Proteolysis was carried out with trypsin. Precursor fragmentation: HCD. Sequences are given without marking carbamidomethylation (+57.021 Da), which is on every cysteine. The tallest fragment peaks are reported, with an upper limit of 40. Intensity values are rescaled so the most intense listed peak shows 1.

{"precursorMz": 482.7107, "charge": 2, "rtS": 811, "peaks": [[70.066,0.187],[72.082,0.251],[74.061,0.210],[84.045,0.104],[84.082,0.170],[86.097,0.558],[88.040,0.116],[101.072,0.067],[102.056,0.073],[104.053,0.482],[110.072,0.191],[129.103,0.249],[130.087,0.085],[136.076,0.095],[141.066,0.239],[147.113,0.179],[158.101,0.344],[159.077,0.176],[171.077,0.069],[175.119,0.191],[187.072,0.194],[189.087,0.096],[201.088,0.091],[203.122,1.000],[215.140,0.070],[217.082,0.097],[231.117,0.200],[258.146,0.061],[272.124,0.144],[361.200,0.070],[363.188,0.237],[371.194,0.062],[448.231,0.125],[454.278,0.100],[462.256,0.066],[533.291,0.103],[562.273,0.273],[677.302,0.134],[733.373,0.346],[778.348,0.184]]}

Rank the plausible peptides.
ADTDNSWR (prob. 99%)

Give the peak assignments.
74.061: imm T
88.040: imm D
159.077: a2
175.119: y1
187.072: b2
361.200: y2
448.231: y3
562.273: y4
677.302: y5
778.348: y6

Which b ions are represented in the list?
b2.